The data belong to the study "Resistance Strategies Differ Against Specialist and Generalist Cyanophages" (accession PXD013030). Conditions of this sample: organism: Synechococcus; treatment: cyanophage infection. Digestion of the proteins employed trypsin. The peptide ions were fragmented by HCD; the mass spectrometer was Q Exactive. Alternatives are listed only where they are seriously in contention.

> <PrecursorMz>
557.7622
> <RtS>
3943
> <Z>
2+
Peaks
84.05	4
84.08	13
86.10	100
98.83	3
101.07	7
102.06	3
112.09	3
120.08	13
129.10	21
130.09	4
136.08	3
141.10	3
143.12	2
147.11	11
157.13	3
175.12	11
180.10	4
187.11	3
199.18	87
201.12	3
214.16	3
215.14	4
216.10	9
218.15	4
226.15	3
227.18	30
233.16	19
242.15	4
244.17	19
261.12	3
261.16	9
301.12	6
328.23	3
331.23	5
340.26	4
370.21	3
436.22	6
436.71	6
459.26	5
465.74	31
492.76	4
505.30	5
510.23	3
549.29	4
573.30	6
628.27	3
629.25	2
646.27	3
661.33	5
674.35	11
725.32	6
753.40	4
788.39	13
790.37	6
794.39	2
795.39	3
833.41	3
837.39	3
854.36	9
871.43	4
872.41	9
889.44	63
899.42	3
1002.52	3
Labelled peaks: 175.12 is y1, 510.23 is y4, 725.32 is y6, 854.36 is y7, 261.16 is b2, 661.33 is y6-CH4SO, 790.37 is y7-CH4SO, 233.16 is a2, 84.05 is imm(E-H2O), 86.10 is imm(L/I), 101.07 is imm(Q), 102.06 is imm(E), 112.09 is imm(R-NH3), 120.08 is imm(F)
Best candidate: LFESQTSM(ox)R
Match confidence: 0.90
Mods: oxidation on M8; Formula: C46H75N13O17S; Monoisotopic mass: 1113.5125 Da; Explained intensity: 30%; Bond coverage: 4 of 8; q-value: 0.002; Measured neutral mass: 1113.510 Da; Stretches of unproven order: L1-F2, S4-Q5, T6-M8